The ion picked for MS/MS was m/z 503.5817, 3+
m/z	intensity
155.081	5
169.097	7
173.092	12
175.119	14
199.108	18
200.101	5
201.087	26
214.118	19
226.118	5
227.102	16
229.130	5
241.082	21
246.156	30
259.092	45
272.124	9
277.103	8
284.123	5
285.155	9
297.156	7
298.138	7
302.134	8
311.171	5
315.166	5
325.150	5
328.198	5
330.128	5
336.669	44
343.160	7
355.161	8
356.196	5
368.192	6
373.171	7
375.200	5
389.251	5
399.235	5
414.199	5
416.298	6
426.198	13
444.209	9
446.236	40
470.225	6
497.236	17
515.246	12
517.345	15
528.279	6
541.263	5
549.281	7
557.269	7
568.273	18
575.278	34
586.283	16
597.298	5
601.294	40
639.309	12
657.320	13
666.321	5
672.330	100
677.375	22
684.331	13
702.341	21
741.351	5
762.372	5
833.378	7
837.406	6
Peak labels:
y_3: 416.298
y_4: 517.345
y_5: 677.375
y_6: 837.406
b_5: 601.294
b_6: 672.330
b_6^2: 336.669
b_3-NH3: 368.192
Peptide matches:
* LRDTDAC(cam)C(cam)TLRK, highly likely, 90%
Mass error: -0.2 ppm | Explained intensity: 27% | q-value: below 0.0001 | Species: Ruegeria pomeroyi | Observed mass: 1507.723 Da | Order taken from the database: L1-D5, L10-K12
Looks chimeric with: AAAATEAAAEE, 2+, precursor 502.73. Ions: b_3 214.118, y_2 277.103, b_4 285.155, b_6 515.246, b_7 586.283, b_8 657.320

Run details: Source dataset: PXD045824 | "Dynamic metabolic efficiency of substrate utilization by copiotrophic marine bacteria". Species listed for the study: Alteromonas macleodii and Ruegeria pomeroyi DSS-3. The sample: strain: DSS-3; material: cells; medium: glucose + acetate. The peptides result from digestion with trypsin. Data were collected on Orbitrap Fusion.